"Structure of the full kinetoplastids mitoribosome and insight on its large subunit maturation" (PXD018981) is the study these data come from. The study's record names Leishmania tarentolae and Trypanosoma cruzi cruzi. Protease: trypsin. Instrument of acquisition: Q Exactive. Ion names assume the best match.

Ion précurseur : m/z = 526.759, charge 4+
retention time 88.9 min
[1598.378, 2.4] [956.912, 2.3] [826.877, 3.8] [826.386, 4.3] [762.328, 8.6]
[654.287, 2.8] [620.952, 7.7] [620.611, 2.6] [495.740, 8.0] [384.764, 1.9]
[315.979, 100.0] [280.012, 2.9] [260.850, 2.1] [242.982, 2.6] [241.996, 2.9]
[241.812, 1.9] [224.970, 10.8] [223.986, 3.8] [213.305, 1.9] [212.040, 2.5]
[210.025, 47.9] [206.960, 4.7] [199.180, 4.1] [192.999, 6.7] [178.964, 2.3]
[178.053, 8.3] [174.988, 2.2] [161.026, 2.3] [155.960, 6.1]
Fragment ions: a(2) at 199.180, y(7)++ at 495.740, y(10)++ at 654.287, y(12)++ at 762.328, y(13)++ at 826.386
Assignment: LLEPKTDAMDWTDERQR
Posterior probability: 0.90
Alternative assignments: nothing close
Modified residues: none
Monoisotopic mass: 2103.0055 Da
Share of listed intensity explained: 11%
Residues the ladder does not order: L1-P4, T6-D7, A8-D10, W11-R17